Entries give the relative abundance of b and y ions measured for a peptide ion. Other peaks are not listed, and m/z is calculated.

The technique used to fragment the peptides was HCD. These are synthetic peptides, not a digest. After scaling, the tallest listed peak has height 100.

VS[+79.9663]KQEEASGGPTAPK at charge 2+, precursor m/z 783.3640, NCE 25
Mz 244.17 Int 100 y2
Mz 315.20 Int 16 y3
Mz 395.17 Int 4 b3
Mz 513.30 Int 10 y5
Mz 570.32 Int 13 y6
Mz 627.35 Int 33 y7
Mz 650.33 Int 21 y13^2
Mz 714.38 Int 51 y8
Mz 785.42 Int 51 y9
Mz 914.46 Int 36 y10
Mz 1043.50 Int 44 y11
Mz 1171.56 Int 42 y12
Mz 1322.56 Int 8 b13

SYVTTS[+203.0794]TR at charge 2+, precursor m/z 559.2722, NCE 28
Mz 175.12 Int 6 y1
Mz 251.10 Int 86 b2
Mz 276.17 Int 4 y2
Mz 350.17 Int 13 b3
Mz 451.22 Int 4 b4
Mz 566.28 Int 13 y3
Mz 667.33 Int 17 y4
Mz 768.37 Int 100 y5
Mz 867.44 Int 93 y6

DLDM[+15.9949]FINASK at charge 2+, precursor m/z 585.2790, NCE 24
Mz 147.11 Int 13 y1
Mz 229.12 Int 38 b2
Mz 234.14 Int 20 y2
Mz 305.18 Int 13 y3
Mz 344.15 Int 22 b3
Mz 413.71 Int 4 y7^2
Mz 419.22 Int 44 y4
Mz 471.22 Int 39 y8^2
Mz 491.18 Int 15 b4
Mz 527.77 Int 24 y9^2
Mz 532.31 Int 34 y5
Mz 638.25 Int 11 b5
Mz 679.38 Int 59 y6
Mz 751.33 Int 12 b6
Mz 826.41 Int 31 y7
Mz 936.41 Int 10 b8
Mz 941.44 Int 100 y8
Mz 1023.45 Int 5 b9
Mz 1054.52 Int 11 y9

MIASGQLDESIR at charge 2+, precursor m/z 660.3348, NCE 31
Mz 175.12 Int 9 y1
Mz 245.13 Int 53 b2
Mz 288.20 Int 3 y2
Mz 316.17 Int 17 b3
Mz 375.24 Int 6 y3
Mz 403.20 Int 3 b4
Mz 459.24 Int 1 y8^2
Mz 502.75 Int 2 y9^2
Mz 504.28 Int 15 y4
Mz 538.27 Int 4 y10^2
Mz 588.28 Int 3 b6
Mz 594.81 Int 1 y11^2
Mz 619.30 Int 22 y5
Mz 732.39 Int 24 y6
Mz 860.45 Int 10 y7
Mz 917.47 Int 34 y8
Mz 1004.50 Int 52 y9
Mz 1075.54 Int 100 y10
Mz 1188.62 Int 4 y11

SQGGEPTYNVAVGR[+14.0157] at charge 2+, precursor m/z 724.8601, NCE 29
Mz 189.13 Int 2 y1
Mz 216.10 Int 22 b2
Mz 246.16 Int 8 y2
Mz 273.12 Int 4 b3
Mz 330.14 Int 5 b4
Mz 345.22 Int 3 y3
Mz 416.26 Int 10 y4
Mz 459.18 Int 10 b5
Mz 495.77 Int 20 y9^2
Mz 515.33 Int 3 y5
Mz 629.37 Int 8 y6
Mz 792.44 Int 10 y7
Mz 893.48 Int 5 y8
Mz 990.54 Int 100 y9
Mz 1119.58 Int 5 y10
Mz 1176.60 Int 7 y11
Mz 1233.62 Int 28 y12